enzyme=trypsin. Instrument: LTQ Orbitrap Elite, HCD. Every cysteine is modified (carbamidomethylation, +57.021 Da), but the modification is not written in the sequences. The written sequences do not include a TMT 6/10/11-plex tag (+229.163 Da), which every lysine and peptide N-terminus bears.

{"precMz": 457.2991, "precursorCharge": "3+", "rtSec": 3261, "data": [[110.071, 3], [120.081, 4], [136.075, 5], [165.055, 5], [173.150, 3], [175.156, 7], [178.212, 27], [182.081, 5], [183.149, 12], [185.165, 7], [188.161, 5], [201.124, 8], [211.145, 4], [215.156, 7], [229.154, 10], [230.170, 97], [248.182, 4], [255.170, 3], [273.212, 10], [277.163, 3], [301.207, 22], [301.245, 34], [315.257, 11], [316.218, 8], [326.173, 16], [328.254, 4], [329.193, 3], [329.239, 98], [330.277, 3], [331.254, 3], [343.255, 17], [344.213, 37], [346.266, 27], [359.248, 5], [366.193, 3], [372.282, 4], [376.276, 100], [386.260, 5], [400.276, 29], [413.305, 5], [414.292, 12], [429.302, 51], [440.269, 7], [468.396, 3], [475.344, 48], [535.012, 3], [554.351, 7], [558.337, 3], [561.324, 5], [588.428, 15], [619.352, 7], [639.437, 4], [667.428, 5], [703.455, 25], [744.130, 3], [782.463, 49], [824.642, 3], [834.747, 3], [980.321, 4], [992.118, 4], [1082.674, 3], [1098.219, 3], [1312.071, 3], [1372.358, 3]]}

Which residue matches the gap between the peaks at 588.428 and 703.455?
The spacing comes out at 115.027. That corresponds to aspartate (D), residue mass 115.027.

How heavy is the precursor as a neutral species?
(m/z − 1.00728) × 3 = 1368.875 Da.

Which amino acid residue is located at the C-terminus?
Lysine [K].

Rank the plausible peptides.
VQPLDLVK, probability 99%

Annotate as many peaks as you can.
376.276: y1
475.344: y2
588.428: y3
703.455: y4
329.239: b1
554.351: b3
667.428: b4
782.463: b5
359.248: y1-NH3
440.269: b2-NH3
301.245: a1
429.302: a2
639.437: a4
183.149: int(PL-CO)
211.145: int(PL)
326.173: int(PLD)
230.170: whole tag